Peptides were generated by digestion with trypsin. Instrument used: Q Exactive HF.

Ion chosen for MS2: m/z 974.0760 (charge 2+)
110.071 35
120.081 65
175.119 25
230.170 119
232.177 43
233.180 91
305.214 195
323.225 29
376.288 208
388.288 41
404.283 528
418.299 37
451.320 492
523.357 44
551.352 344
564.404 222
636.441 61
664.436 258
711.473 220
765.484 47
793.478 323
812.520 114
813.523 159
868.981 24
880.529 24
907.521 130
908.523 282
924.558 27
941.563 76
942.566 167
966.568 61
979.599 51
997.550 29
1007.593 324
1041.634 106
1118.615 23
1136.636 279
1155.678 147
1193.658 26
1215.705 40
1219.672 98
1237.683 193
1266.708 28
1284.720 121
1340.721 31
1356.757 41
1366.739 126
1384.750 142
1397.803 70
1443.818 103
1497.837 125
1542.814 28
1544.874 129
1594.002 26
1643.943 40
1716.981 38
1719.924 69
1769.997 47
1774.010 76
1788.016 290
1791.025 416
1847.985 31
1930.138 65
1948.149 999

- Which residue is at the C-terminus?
  That is lysine (K).

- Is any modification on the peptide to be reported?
  Yes; a TMTpro tag on the N-terminus and a TMTpro tag on K11.

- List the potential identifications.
  (+304.21)-VFLENVETFIK(+304.21) [very high]

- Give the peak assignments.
  451.32 (y1), 564.40 (y2), 711.47 (y3), 812.52 (y4), 941.56 (y5), 404.28 (b1), 551.35 (b2), 664.44 (b3), 793.48 (b4), 907.52 (b5), 1118.62 (b7-NH3), 376.29 (a1), 523.36 (a2), 636.44 (a3), 765.48 (a4), 120.08 (immonium F), 305.21 (cleaved tag)